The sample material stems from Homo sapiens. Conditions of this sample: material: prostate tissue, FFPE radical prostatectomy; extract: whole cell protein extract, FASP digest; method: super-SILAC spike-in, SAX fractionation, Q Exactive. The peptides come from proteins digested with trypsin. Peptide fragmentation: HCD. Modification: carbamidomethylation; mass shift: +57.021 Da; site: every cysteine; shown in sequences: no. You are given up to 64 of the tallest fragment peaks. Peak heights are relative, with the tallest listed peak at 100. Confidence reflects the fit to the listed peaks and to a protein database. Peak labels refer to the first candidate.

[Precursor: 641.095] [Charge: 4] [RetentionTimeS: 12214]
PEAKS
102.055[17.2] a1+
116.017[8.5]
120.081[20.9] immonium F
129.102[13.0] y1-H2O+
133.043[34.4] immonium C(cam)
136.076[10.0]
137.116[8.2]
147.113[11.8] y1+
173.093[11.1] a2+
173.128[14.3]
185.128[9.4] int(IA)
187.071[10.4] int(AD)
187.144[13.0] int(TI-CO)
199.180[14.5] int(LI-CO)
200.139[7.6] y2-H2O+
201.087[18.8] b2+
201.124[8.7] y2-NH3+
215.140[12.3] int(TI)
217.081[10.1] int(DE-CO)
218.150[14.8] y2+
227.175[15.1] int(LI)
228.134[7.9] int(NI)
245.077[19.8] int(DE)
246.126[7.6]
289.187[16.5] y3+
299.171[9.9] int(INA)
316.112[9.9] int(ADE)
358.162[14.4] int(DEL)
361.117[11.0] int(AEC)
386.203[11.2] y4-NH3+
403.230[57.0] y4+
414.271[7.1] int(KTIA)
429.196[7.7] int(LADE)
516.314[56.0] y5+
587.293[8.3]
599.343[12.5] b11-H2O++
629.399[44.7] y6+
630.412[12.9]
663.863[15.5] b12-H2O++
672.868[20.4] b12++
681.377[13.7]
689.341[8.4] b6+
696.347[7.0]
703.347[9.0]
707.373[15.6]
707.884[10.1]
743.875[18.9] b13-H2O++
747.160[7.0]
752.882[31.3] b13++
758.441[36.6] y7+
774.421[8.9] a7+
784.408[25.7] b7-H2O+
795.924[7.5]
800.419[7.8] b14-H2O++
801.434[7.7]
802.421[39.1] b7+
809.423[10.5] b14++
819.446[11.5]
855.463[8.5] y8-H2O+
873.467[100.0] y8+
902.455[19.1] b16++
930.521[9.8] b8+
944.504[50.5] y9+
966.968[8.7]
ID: EAAFRNIKTIAECLADELINAAK, 99%
Mods: only the fixed ones
Elemental formula: C111H185N31O36S
Calculated monoisotopic mass: 2560.3319 Da
Matched intensity: 85%
From protein: Small ribosomal subunit protein uS7 (RPS5, P46782)
Protein positions: 160-182
Measured neutral mass: 2560.351 Da